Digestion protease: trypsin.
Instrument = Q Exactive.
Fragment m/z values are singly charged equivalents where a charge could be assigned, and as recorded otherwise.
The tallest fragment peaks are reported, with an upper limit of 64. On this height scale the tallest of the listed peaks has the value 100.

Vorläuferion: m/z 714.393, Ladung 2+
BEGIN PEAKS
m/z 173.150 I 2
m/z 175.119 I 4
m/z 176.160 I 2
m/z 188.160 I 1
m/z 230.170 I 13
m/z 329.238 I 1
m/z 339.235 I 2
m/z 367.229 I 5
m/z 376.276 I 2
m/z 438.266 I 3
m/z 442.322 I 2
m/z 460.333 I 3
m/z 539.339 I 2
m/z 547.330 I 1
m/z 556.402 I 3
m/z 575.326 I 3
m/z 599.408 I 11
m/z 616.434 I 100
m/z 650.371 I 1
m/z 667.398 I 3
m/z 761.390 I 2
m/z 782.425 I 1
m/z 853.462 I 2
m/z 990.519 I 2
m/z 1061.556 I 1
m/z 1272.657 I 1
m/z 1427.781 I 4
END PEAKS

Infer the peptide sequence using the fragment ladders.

Taking the precursor at m/z 714.393 with its charge of 2+, we get a neutral mass of 1426.771 Da.

Stepping through the y ions from the C-terminus, beginning from water plus a proton (19.018):
y1 376.276: +357.258 = K(+229.16)
y2 539.339: +163.063 = Y
y3 667.398: +128.059 = Q
y4 782.425: +115.027 = D
y5 853.462: +71.037 = A
y6 990.519: +137.057 = H
y7 1061.556: +71.037 = A
Intact peptide (MH+) less the final y ion: 366.22 = H with the terminal +229.16

b series from the N-terminal end, starting value H+ (1.007):
b1 367.229: +366.222 = H with the terminal +229.16
b2 438.266: +71.037 = A
b3 575.326: +137.060 = H
b ion 761.390: +186.064 = a gap that may be W, or A + D, or E + G (this step gives no order)
Delta mass, final b ion to full peptide (MH+ minus water): 648.38 = a gap that this step does not resolve

(+229.16)-HAHADQYK(+229.16), calculated mass 1426.772 Da, is the peptide that was matched.

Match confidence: very strong
Fragment ions: y1 376.276, y2 539.339, y3 667.398, y4 782.425, y5 853.462, y6 990.519, y7 1061.556, b1 367.229, b2 438.266, b3 575.326, b5 761.390, y3-NH3 650.371, a1 339.235, a3 547.330, prec 1427.781, tag ion 230.170